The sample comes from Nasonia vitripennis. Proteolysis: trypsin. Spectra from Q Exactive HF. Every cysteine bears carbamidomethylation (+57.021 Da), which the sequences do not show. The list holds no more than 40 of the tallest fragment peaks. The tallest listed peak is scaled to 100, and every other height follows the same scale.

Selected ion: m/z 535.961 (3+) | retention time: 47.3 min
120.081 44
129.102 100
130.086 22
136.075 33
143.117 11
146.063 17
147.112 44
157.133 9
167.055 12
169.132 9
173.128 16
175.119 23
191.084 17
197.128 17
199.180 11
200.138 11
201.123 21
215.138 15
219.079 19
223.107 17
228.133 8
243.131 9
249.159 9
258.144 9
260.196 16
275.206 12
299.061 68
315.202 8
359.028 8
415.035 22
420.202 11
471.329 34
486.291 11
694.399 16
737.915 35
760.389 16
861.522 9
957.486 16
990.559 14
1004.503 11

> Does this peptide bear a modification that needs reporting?
No reportable modification.

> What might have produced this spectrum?
MSGLNIEFKDPVKK (0.99)

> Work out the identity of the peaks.
mz,ion
120.08,F immonium
129.10,y1-H2O
130.09,y1-NH3
147.11,y1
191.08,a2
219.08,b2
258.14,int. SGL
275.21,y2
471.33,y4
694.40,y12^2
737.92,y13^2
861.52,y7
990.56,y8

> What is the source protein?
Transmembrane 9 superfamily member (100120759, A0A7M7GEB5), residues 85 to 98.